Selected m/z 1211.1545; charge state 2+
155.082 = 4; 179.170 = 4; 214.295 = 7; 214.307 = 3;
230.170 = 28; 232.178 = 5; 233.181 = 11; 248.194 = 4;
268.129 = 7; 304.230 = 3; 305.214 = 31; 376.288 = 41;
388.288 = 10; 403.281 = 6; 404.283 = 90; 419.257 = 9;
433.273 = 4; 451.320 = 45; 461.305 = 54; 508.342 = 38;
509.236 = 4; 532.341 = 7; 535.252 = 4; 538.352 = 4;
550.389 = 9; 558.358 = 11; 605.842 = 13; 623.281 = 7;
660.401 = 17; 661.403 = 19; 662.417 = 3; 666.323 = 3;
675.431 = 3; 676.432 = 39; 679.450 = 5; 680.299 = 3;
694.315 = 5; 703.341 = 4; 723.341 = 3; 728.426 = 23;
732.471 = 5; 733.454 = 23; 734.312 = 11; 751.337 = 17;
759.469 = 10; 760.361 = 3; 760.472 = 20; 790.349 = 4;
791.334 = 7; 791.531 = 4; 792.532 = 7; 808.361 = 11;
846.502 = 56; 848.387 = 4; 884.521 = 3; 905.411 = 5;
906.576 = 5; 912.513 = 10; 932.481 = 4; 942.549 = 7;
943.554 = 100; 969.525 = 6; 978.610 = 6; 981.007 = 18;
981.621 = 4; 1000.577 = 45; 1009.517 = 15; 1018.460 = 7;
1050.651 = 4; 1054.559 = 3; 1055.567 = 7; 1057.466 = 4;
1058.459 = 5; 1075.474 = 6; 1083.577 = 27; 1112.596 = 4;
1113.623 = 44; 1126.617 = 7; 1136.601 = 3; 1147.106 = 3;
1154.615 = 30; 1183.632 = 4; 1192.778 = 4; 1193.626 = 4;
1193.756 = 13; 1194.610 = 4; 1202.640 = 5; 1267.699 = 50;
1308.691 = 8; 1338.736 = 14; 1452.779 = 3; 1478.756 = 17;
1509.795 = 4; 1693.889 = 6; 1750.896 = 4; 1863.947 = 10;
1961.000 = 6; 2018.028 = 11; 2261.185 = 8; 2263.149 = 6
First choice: (+304.21)-VGPP(+15.99)GPSGNAGPP(+15.99)GPP(+15.99)GPAGK(+304.21), probability 90%
Modifications: a TMTpro tag on the N-terminus, oxidation on P4, oxidation on P13, oxidation on P16 and a TMTpro tag on K21; Theoretical neutral mass: 2420.2945 Da; Precursor error: -0.0 ppm; Explained intensity: 71%; Species: Homo sapiens
What each peak is:
mz,ion
451.32,y1
508.34,y2
676.43,y4
733.45,y5
846.50,y6
943.55,y7
1000.58,y8
1113.62,y9
605.84,y10++
1267.70,y11
1338.74,y12
1452.78,y13
1509.80,y14
1693.89,y16
1750.90,y17
1863.95,y18
932.48,y18++
1961.00,y19
981.01,y19++
2018.03,y20
1009.52,y20++
404.28,b1
461.31,b2
558.36,b3
728.43,b5
912.51,b7
969.53,b8
1083.58,b9
1154.62,b10
1308.69,b12
1478.76,b14
1136.60,b10-H2O
1193.63,b11-H2O
1194.61,b11-NH3
376.29,a1
884.52,a7
1126.62,a10
1202.64,prec-NH3++
155.08,internal GP
268.13,internal GPP(+15.99)
509.24,internal PP(+15.99)GPSG
535.25,internal PP(+15.99)GPP(+15.99)G
305.21,whole tag

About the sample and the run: The origin of the sample is Homo sapiens. Cells heated 3 min at 8 temperatures (41–63 °C), freeze-thaw lysis, soluble fraction digested with Lys-C/trypsin, TMTpro 16-plex labeled (two cell lines per set), HiRIEF fractionation (pI 3-10), nanoLC C18 on Q Exactive HF, DDA top5 HCD. Sample conditions: material: cells; health: childhood B cell precursor acute lymphoblastic leukemia; extract: soluble protein after heat treatment; fraction: 56. The proteins were cleaved with trypsin. How were the spectra acquired? On Q Exactive HF, using HCD.